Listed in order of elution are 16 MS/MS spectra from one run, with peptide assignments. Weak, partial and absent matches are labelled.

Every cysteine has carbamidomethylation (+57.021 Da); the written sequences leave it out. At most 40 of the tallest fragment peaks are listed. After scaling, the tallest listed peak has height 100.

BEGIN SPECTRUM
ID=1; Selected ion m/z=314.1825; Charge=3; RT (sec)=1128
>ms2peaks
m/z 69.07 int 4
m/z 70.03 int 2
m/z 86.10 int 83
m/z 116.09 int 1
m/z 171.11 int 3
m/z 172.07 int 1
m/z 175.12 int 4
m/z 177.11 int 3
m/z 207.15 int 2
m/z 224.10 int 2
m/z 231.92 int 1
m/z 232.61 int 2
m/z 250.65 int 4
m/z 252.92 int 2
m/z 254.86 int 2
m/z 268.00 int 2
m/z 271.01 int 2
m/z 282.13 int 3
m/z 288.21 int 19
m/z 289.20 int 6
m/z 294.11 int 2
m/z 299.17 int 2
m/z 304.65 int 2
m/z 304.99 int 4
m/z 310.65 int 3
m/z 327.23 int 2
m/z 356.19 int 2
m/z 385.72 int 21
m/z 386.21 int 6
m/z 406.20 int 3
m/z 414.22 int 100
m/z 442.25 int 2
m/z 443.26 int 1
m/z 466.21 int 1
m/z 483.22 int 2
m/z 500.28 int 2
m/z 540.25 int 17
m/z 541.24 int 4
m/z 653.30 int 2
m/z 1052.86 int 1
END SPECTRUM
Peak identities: 86.10 immonium L/I; 171.11 b2; 250.65 y4^2; 288.21 y2; 385.72 y6^2; 414.22 y7^2; 500.28 y4
Likeliest peptide: IGNRPDLR
How sure: fairly confident, 90%
Other contenders: n/a

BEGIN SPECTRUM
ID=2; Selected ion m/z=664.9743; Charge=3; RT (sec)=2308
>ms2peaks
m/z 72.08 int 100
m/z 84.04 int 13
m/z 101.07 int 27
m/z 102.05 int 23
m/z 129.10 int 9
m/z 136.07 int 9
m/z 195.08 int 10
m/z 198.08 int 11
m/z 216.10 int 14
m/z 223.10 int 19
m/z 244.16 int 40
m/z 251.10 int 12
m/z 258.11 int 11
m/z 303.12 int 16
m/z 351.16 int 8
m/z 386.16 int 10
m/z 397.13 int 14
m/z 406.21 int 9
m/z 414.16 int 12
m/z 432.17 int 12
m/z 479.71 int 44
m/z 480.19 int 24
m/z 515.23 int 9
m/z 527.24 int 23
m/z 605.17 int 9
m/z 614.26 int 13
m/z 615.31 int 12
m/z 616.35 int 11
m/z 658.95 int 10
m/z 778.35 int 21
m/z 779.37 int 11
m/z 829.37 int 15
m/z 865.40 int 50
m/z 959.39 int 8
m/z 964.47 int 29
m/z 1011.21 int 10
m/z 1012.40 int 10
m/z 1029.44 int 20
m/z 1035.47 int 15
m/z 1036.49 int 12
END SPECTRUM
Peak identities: 72.08 immonium V; 101.07 immonium Q; 129.10 y1-H2O; 136.07 immonium Y; 195.08 b2-NH3; 216.10 internal SQ; 244.16 y2; 258.11 internal QE; 414.16 b4; 432.17 internal SSQE; 527.24 b5; 615.31 y5; 829.37 b8; 865.40 y7; 964.47 y8; 1029.44 b10
Likeliest peptide: NPDSLSSQEAVSYQDQPK
How sure: fairly confident, 90%
Other contenders: n/a

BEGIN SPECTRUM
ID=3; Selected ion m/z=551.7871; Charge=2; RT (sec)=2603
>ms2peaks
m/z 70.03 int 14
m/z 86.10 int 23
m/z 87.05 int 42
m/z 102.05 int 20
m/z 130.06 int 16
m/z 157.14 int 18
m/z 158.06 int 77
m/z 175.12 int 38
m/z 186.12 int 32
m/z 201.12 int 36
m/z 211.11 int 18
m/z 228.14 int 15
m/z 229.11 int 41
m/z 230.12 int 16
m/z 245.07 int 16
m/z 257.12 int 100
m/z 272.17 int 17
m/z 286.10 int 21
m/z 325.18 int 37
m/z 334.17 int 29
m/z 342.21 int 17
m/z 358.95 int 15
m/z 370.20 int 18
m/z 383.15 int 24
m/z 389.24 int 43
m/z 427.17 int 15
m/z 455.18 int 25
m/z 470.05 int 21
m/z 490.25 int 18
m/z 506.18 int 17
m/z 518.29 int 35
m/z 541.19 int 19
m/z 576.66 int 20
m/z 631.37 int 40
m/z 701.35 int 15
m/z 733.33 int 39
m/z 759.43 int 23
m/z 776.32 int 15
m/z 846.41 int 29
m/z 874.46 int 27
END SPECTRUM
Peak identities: 86.10 immonium L/I; 102.05 immonium E; 175.12 y1; 272.17 y2; 286.10 b3-H2O
Likeliest peptide: SSEIEATLPR
How sure: tentative, 55%
Other contenders: n/a

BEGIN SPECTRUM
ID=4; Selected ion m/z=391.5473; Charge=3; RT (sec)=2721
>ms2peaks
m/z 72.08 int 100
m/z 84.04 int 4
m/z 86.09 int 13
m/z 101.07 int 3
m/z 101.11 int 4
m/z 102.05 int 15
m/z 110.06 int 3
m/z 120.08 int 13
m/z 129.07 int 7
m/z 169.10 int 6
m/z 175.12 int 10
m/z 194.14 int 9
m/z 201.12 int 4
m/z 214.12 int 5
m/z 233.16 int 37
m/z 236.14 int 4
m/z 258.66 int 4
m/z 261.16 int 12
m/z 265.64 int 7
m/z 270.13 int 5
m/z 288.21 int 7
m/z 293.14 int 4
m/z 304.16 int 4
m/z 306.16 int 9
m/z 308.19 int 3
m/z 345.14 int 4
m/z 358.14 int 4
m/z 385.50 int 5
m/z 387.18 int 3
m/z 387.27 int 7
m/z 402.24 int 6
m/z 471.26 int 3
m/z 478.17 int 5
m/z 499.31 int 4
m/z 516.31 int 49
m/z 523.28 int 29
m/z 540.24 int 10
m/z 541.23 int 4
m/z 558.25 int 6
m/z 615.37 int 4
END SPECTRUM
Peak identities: 72.08 immonium V; 84.04 immonium E-H2O; 86.09 immonium L/I; 101.07 internal AG-CO; 102.05 immonium E; 129.07 internal AG; 175.12 y1; 194.14 y3^2; 201.12 internal TV; 214.12 b2; 258.66 y4^2; 288.21 y2; 308.19 y5^2; 358.14 internal NAGD; 387.27 y3; 471.26 y9-H2O^2; 516.31 y4; 540.24 b6-H2O; 541.23 b6-NH3; 558.25 b6
Likeliest peptide: VNAGDTVEVLR
How sure: fairly confident, 95%
Other contenders: n/a

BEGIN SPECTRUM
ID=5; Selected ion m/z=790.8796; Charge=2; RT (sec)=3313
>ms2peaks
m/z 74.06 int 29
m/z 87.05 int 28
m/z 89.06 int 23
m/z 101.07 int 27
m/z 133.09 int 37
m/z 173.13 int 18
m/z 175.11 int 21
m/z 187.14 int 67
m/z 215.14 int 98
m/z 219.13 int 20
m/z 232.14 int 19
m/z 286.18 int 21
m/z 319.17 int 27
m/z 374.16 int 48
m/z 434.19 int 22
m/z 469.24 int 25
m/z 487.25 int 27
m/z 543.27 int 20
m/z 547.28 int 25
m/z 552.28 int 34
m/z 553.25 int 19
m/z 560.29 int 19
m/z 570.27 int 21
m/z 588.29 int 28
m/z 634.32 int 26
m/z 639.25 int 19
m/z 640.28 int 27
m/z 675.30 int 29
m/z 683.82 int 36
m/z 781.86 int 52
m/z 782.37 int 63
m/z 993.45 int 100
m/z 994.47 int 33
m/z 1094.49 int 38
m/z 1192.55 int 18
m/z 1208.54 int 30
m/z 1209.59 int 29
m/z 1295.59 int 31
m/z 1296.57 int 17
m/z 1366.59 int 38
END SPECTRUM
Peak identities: 74.06 a1; 187.14 a2; 215.14 b2; 232.14 y2; 286.18 b3; 319.17 y3; 434.19 y4; 469.24 b5-H2O; 487.25 b5; 547.28 y5; 588.29 b6; 634.32 y6; 675.30 y13-NH3^2; 683.82 y13^2; 782.37 parent-NH3^2; 993.45 y9; 1208.54 y11; 1295.59 y12
Likeliest peptide: TLASNTPDFSIDSGR
How sure: confident, 99%
Other contenders: n/a

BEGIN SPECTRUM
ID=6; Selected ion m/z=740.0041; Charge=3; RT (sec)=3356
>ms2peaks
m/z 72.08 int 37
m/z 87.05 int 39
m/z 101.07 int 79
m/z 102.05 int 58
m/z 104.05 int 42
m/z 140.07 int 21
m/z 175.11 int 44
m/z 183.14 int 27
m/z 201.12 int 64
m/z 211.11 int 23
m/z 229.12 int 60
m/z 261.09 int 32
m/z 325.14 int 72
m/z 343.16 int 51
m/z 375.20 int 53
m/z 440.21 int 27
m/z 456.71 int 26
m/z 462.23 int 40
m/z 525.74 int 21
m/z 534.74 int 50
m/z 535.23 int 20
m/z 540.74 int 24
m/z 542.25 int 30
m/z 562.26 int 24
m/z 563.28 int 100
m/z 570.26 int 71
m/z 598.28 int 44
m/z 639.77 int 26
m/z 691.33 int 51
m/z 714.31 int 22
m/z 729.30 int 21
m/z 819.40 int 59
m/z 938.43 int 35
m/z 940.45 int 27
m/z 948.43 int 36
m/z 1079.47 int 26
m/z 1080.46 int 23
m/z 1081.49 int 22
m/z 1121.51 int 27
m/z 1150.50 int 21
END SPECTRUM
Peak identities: 72.08 immonium V; 101.07 immonium Q; 102.05 a1; 104.05 immonium M; 201.12 a2; 211.11 b2-H2O; 229.12 b2; 261.09 internal ME; 325.14 b3-H2O; 343.16 b3; 375.20 y3; 440.21 b4; 462.23 y4; 563.28 y5; 598.28 b6; 691.33 y6; 819.40 y7; 938.43 y17^2; 940.45 b9; 948.43 y8; 1079.47 y9; 1121.51 b11-H2O; 1150.50 y10
Likeliest peptide: EVNPSADVQQAMEQQTSAER
How sure: confident, 99%
Other contenders: n/a

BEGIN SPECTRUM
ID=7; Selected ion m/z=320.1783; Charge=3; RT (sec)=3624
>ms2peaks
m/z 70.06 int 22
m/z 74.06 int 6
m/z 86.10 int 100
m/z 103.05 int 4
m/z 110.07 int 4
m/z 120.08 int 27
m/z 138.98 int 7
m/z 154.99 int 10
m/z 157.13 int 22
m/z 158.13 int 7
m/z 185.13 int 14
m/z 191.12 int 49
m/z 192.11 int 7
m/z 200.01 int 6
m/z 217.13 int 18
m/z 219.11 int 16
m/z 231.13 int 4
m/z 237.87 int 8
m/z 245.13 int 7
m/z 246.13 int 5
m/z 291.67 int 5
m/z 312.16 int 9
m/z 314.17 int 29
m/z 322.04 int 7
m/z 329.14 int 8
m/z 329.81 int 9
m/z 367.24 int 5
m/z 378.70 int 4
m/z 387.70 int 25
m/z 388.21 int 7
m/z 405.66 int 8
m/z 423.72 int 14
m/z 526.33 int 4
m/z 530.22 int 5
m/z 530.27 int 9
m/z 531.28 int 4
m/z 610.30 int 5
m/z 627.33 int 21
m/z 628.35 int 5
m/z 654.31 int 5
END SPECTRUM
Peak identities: 70.06 immonium P; 86.10 immonium L/I; 110.07 immonium H; 120.08 immonium F; 157.13 a2; 185.13 b2; 192.11 y3^2; 219.11 internal AF; 245.13 internal FP; 314.17 y5^2; 387.70 y6^2; 530.27 y4; 610.30 y5-NH3; 627.33 y5
Likeliest peptide: LAFPFAHR
How sure: leaning, 80%
Other contenders: n/a

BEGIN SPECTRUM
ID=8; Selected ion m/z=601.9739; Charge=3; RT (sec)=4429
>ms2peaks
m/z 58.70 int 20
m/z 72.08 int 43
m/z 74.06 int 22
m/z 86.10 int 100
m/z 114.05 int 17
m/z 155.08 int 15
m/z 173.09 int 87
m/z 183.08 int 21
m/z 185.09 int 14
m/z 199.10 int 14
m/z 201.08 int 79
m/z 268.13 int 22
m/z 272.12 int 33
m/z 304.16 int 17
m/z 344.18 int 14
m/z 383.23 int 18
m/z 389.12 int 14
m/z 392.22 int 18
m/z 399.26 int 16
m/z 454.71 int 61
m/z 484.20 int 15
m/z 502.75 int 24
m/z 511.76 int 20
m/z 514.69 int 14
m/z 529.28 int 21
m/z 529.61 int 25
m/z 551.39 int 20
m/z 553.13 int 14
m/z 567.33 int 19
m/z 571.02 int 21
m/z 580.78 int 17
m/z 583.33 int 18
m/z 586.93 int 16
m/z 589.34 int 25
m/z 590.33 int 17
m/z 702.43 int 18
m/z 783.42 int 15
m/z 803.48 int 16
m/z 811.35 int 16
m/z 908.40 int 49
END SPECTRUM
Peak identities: 72.08 immonium V; 86.10 immonium L/I; 173.09 a2; 183.08 b2-H2O; 201.08 b2; 304.16 y2; 454.71 y7^2; 783.42 b8; 811.35 y6; 908.40 y7
Likeliest peptide: AEPSVSIVLPTYNEER
How sure: fairly confident, 90%
Other contenders: n/a

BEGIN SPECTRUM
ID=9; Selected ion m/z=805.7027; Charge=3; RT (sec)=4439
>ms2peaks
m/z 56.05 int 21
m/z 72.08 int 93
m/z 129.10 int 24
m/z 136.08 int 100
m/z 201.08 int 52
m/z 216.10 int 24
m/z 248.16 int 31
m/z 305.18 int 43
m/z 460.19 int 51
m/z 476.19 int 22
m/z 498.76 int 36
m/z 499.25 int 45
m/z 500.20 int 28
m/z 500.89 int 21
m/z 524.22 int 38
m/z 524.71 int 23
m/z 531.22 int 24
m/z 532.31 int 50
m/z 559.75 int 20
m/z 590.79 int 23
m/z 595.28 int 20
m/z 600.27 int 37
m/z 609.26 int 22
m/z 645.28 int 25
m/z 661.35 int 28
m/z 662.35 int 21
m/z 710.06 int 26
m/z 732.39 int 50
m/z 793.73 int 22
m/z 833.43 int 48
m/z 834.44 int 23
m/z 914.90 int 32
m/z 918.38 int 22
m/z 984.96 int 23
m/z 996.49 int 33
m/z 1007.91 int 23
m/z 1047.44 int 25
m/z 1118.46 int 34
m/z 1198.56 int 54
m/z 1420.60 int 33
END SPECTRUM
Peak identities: 72.08 immonium V; 129.10 y1-H2O; 136.08 immonium Y; 201.08 b2; 216.10 internal TN; 248.16 y2; 305.18 y3; 498.76 y9^2; 500.20 b5-NH3; 532.31 y5; 590.79 y11-H2O^2; 661.35 y6; 732.39 y7; 833.43 y8; 918.38 b9; 996.49 y9; 1047.44 b10; 1118.46 b11; 1198.56 y11
Likeliest peptide: AETNTAQMAEAVSDYTAENLGTK
How sure: confident, 99%
Other contenders: n/a

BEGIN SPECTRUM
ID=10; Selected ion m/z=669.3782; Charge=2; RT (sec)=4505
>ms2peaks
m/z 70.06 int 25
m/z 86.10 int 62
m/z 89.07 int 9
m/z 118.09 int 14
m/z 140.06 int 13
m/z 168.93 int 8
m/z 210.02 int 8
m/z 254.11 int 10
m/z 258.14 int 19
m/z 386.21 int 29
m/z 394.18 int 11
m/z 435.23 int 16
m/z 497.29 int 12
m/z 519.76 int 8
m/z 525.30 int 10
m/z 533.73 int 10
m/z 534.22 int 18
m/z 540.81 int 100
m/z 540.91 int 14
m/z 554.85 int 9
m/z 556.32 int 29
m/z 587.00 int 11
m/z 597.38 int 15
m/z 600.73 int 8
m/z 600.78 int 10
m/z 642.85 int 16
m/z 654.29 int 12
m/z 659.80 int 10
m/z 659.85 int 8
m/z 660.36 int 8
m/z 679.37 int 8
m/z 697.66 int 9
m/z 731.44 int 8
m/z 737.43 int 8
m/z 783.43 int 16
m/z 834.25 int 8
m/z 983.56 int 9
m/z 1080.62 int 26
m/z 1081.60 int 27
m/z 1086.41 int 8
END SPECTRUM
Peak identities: 70.06 immonium P; 86.10 immonium L/I; 258.14 b3; 386.21 y3; 525.30 internal PSLNI; 540.81 y10^2; 556.32 y5; 660.36 parent-H2O^2; 783.43 y7; 983.56 y9; 1080.62 y10
Likeliest peptide: SGIPSLNIGIPNR
How sure: fairly confident, 90%
Other contenders: n/a

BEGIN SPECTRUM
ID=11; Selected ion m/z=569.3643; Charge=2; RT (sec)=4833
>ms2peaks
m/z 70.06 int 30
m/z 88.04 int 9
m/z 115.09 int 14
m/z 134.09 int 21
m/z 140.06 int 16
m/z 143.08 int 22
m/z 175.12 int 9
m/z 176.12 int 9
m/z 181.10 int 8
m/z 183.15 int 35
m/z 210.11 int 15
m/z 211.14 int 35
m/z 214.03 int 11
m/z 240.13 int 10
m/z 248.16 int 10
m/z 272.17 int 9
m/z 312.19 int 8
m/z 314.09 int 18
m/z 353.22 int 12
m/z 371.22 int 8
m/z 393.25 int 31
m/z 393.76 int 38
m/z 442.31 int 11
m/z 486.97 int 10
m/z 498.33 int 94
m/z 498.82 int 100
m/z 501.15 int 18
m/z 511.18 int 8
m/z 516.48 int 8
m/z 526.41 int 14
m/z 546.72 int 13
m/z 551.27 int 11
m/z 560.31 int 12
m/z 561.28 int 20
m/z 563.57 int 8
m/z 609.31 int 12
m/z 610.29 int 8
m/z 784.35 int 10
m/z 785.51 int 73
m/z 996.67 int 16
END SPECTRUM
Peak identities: 70.06 immonium P; 115.09 a2; 143.08 b2; 240.13 b3; 248.16 y2; 312.19 internal LPT; 353.22 b4; 393.25 y7^2; 498.33 y9^2; 785.51 y7
Likeliest peptide: AAPLPTILLTK
How sure: fairly confident, 90%
Other contenders: n/a

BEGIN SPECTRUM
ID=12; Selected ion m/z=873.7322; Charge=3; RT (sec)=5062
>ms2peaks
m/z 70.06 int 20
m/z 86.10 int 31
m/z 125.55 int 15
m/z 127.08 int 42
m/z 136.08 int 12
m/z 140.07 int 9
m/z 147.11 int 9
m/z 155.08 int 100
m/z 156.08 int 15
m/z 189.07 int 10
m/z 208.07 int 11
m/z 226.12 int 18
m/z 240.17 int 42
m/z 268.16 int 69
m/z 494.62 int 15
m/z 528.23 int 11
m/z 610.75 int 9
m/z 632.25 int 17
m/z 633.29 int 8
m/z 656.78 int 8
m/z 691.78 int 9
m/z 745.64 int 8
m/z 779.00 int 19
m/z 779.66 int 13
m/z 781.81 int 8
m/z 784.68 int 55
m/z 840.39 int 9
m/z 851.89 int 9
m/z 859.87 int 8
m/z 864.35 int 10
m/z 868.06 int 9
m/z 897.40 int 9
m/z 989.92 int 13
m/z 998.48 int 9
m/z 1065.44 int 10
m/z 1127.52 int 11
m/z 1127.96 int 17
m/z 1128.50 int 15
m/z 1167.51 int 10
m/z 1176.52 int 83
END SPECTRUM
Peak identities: 70.06 immonium P; 86.10 immonium L/I; 136.08 immonium Y; 147.11 y1; 155.08 b2; 240.17 a3; 268.16 b3; 868.06 parent-NH3^3; 989.92 y16-NH3^2; 998.48 y8; 1127.52 y9; 1167.51 y20-H2O^2; 1176.52 y20^2
Likeliest peptide: GPLPGAMWSHTEDLETYETDLEK
How sure: tentative, 60%
Other contenders: n/a

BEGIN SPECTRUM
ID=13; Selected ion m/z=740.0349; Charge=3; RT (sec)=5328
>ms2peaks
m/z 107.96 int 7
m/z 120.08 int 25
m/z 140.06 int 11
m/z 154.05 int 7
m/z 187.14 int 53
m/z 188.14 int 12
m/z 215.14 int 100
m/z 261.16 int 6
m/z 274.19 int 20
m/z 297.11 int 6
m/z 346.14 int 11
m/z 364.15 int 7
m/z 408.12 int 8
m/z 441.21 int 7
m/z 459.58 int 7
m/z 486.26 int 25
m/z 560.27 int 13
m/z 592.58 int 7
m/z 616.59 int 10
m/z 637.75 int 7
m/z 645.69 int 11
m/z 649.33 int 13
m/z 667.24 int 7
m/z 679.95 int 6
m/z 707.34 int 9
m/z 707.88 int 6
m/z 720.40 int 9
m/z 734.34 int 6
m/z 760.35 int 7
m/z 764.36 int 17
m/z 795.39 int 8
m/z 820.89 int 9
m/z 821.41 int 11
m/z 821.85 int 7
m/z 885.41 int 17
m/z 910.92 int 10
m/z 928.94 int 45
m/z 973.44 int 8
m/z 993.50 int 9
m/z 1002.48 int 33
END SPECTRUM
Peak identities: 120.08 immonium F; 187.14 a2; 215.14 b2; 261.16 internal LF; 274.19 y2; 486.26 y4; 560.27 b5-H2O; 649.33 y11^2; 734.34 parent-NH3^3; 764.36 y13^2; 820.89 y14^2; 885.41 y15^2; 928.94 y16^2; 1002.48 y17^2
Likeliest peptide: TLFSEIDDLREQGLDPDVR
How sure: fairly confident, 90%
Other contenders: n/a

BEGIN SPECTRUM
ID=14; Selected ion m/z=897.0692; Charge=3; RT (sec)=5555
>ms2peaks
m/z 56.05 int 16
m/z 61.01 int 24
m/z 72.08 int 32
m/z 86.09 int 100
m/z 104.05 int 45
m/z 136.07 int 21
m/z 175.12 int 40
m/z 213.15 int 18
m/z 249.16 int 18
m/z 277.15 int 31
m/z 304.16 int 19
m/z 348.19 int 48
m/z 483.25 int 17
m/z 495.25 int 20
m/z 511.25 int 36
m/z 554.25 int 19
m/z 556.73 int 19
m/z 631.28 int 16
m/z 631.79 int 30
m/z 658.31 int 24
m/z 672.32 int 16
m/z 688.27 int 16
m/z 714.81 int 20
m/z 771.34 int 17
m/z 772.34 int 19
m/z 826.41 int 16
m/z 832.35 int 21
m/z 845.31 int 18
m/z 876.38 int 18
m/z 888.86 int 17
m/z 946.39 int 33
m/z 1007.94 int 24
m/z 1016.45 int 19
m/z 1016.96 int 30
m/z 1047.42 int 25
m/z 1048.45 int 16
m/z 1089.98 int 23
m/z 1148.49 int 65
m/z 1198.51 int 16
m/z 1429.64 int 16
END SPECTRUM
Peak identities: 72.08 immonium V; 86.09 immonium L/I; 104.05 immonium M; 136.07 immonium Y; 175.12 y1; 249.16 a2; 277.15 b2; 304.16 y2; 348.19 b3; 483.25 a4; 495.25 internal LAYF; 511.25 b4; 554.25 y4; 631.28 y10^2; 658.31 b5; 826.41 b7; 832.35 y6; 946.39 y7; 1007.94 y18-NH3^2; 1016.45 y18^2; 1016.96 y18^2 M+1; 1047.42 y8; 1089.98 y19^2; 1148.49 y9; 1198.51 y21-NH3^2
Likeliest peptide: YLAYFPAGGEEMVLTTNYDSYER
How sure: confident, 99%
Other contenders: n/a

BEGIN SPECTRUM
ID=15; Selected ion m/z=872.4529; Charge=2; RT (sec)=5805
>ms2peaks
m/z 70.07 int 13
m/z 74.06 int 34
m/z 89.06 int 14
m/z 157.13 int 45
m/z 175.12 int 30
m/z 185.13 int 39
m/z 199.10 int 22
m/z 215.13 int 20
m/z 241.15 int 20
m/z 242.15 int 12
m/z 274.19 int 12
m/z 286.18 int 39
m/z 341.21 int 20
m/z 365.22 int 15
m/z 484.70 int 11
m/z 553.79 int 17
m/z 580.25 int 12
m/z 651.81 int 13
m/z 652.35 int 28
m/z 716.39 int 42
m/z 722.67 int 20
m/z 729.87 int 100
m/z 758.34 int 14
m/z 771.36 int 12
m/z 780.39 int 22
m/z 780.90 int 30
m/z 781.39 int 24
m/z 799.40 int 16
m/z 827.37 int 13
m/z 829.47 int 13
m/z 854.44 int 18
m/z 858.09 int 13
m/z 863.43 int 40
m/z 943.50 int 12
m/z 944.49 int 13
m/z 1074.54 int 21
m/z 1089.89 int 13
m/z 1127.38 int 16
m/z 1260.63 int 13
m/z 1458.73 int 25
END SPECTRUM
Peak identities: 70.07 immonium P; 157.13 a2; 175.12 y1; 185.13 b2; 274.19 y2; 286.18 b3; 365.22 b4-H2O; 652.35 b6-H2O; 716.39 y6; 729.87 y12^2; 780.39 y13^2; 829.47 y7; 943.50 y8; 1074.54 y9; 1260.63 y10; 1458.73 y12
Likeliest peptide: ALTPTWMNLEIEAVR
How sure: confident, 99%
Other contenders: n/a

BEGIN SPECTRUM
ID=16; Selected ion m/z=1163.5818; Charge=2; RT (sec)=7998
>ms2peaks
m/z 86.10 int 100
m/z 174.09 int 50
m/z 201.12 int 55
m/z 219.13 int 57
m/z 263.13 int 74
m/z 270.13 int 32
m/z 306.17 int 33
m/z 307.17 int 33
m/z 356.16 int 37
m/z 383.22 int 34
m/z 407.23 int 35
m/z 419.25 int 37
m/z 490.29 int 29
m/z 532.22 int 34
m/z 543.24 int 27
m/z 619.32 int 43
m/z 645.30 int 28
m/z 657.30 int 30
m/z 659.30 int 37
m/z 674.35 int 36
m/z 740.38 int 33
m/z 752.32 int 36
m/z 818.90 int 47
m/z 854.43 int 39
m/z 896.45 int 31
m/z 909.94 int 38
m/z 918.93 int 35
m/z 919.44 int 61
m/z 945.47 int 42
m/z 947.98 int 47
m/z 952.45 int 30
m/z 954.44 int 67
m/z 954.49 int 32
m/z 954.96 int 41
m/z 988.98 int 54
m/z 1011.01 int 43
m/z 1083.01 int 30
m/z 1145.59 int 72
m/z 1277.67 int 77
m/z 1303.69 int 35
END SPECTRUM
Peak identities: 86.10 immonium L/I; 201.12 b2; 219.13 y2; 306.17 y3; 419.25 y4; 490.29 y5; 740.38 b14^2; 854.43 b16^2; 909.94 b17-H2O^2; 945.47 b18-H2O^2; 1011.01 b19^2; 1277.67 b12
Likeliest peptide: LSVGVEHVDDLISDLDEALSTV
How sure: fairly confident, 90%
Other contenders: n/a

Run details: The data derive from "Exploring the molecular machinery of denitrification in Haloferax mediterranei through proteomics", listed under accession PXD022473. The sample derives from Haloferax mediterranei ATCC 33500. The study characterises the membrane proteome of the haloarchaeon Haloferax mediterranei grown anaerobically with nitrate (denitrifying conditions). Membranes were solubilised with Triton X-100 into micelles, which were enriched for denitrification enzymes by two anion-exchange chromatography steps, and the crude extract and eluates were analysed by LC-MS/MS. Enzyme used for proteolysis: trypsin. Tandem mass spectra were obtained by CID.